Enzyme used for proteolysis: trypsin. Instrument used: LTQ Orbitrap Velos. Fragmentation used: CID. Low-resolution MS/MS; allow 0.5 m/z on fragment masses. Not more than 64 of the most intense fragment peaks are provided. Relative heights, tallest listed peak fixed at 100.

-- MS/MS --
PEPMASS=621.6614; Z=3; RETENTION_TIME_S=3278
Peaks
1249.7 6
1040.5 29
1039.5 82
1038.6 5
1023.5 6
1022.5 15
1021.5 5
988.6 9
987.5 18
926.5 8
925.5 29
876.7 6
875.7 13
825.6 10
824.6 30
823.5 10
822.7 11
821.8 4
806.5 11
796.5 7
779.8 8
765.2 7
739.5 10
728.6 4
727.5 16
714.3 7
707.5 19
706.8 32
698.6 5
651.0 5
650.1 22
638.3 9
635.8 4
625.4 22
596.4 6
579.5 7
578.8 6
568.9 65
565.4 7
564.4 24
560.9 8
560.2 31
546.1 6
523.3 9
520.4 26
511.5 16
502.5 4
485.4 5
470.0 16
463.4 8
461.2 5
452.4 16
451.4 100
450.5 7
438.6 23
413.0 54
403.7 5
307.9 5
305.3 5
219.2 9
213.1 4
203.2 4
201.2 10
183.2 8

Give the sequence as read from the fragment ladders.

A precursor at m/z 621.6614 with charge 3+ means a neutral mass of 1861.962 Da.

In the y series, reading runs from the C-terminus and begins at water plus a proton (19.018):
y1 451.4: +432.4 = K(+304.21)
y3 727.5: +276.1 = a mass that would fit E + F, or E + M(+15.99), or L/I + Y
y4 824.6: +97.1 = P
Delta mass, final y ion to intact peptide (MH+): 1038.4 = an unassigned stretch

Take a proton (1.007) as the start and read the b series from the N-terminus:
b(n) 523.3: +522.3 = a mass that would fit A + F, or A + M(+15.99), or M + S, after taking off the terminal +304.21
b(n) 638.3: +115.0 = D
b(n) 739.5: +101.2 = T
b(n) 796.5: +57.0 = G
b(n) 925.5: +129.0 = E
b(n) 1039.5: +114.0 = N
b(n) 1249.7: +210.2 = a mass that would fit L/I + P
From the final b ion to the whole peptide (MH+ minus water): 595.3 = a mass that would fit K(+304.21) + Y

From b 1249.7, y 727.5 and the neutral mass: 113.2 = L/I
From b 1249.7, y 451.4 and the neutral mass: 162.9 = Y

What the steps support is <522.3>DTGENPLYK(+304.21); they leave the rest open. Mass does not tell L from I, so L stands for either.

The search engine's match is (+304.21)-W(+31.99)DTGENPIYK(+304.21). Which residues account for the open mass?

The gap of 522.3 is (+304.21)-W(+31.99), calculated 522.275.
Its calculated mass is 1861.967 Da, and the precursor gives 1861.962.

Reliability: 90%
Ions assigned: y2++ (307.9), y4++ (413.0), y1+ (451.4), y1+ 13C (452.4), b5++ (463.4), y5++ (470.0), b6-H2O++ (511.5), b6++ (520.4), b1+ (523.3), b7-H2O++ (560.2), b7++ (568.9), y2-H2O+ (596.4), b8++ (625.4), b2+ (638.3), b9++ (706.8), y3+ (727.5), y3+ 13C (728.6), b3+ (739.5), b4+ (796.5), y4-H2O+ (806.5), y4+ (824.6), y4+ 13C (825.6), b5+ (925.5), b5+ 13C (926.5), b6-H2O+ (1021.5), b6-NH3+ (1022.5), b6-NH3+ 13C (1023.5), b6+ (1039.5), b6+ 13C (1040.5), b8+ (1249.7)